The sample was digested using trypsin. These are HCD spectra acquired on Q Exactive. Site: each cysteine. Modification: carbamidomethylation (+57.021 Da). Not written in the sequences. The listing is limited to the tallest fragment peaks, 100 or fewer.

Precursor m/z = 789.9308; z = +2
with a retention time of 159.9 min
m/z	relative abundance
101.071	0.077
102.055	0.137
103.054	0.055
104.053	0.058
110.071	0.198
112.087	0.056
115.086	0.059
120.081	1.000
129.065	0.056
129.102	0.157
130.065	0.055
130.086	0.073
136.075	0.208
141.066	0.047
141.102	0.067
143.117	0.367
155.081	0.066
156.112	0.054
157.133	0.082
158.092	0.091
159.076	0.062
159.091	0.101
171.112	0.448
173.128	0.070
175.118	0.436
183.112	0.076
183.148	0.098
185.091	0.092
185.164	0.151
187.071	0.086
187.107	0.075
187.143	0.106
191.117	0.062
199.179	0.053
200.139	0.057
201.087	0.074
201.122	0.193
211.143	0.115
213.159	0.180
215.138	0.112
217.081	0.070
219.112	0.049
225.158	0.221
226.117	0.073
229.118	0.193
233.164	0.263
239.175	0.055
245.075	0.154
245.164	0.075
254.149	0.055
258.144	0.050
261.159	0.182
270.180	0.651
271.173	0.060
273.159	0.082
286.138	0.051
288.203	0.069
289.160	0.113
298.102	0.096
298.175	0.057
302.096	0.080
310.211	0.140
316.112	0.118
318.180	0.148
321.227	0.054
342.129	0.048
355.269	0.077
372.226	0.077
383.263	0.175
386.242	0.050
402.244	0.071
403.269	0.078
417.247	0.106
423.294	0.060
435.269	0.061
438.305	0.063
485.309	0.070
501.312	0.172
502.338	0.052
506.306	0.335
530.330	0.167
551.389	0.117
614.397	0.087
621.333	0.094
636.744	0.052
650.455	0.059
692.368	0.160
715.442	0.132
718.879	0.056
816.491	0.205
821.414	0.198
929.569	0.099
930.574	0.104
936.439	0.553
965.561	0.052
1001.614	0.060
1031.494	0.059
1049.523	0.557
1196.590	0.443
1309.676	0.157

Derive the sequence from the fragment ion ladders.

Given a precursor m/z of 789.9308 and a charge of 2+, the neutral mass equals 1577.847 Da.

Reading the y ions from the C-terminus, with water plus a proton (19.018) as the start:
y1 175.118: +156.100 = R
y2 288.203: +113.085 = L/I
y3 435.269: +147.066 = F
y4 506.306: +71.037 = A
y5 621.333: +115.027 = D
y6 692.368: +71.035 = A
y7 821.414: +129.046 = E
y8 936.439: +115.025 = D
y9 1049.523: +113.084 = L/I
y10 1196.590: +147.067 = F
y11 1309.676: +113.086 = L/I
Beyond the last y ion, up to the whole peptide (MH+): 269.18 = a gap (could be L/I + R, in either order)

b series, reading in from the N-terminus, initial value a proton (1.007):
b2 171.112: +170.105 = a gap (could be A + V, or G + L/I, in either order)
b3 270.180: +99.068 = V
b4 383.263: +113.083 = L/I
b5 530.330: +147.067 = F

These singly charged ions give only part of the sequence: <gap 170.105>VLFLDEADAFLR. Any L could be I.

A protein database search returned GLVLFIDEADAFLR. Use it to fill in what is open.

Gap 170.105 -> GL (170.106)
Calculated mass 1577.845 Da; observed 1577.847 Da.

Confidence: very high, 99%
Peak annotations: 175.118 [y1] | 288.203 [y2] | 435.269 [y3] | 506.306 [y4] | 621.333 [y5] | 692.368 [y6] | 821.414 [y7] | 936.439 [y8] | 1049.523 [y9] | 1196.590 [y10] | 1309.676 [y11] | 171.112 [b2] | 270.180 [b3] | 383.263 [b4] | 530.330 [b5] | 158.092 [y1-17] | 271.173 [y2-17] | 143.117 [a2] | 355.269 [a4] | 502.338 [a5] | 159.076 [AD-28 internal] | 185.164 [LV-28 internal] | 187.071 [AD internal] | 191.117 [AF-28 internal] | 201.087 [EA internal] | 201.122 [ID-28 internal] | 213.159 [LV internal] | 217.081 [DE-28 internal] | 219.112 [AF internal] | 229.118 [ID internal] | 233.164 [LF-28 internal] | 245.075 [DE internal] | 261.159 [LF internal] | 298.102 [DEA-18 internal] | 316.112 [DEA internal] | 102.055 [imm(E)] | 112.087 [imm(R-17)] | 120.081 [imm(F)]
Probably co-isolated: KPIVIVAEDVDGEALTTLVLNR (3+, m/z 789.12): 289.160 [y2] | 402.244 [y3] | 438.305 [b4] | 501.312 [y4] | 551.389 [b5] | 614.397 [y5] | 650.455 [b6] | 715.442 [y6] | 816.491 [y7] | 929.569 [y8] | 965.561 [b9]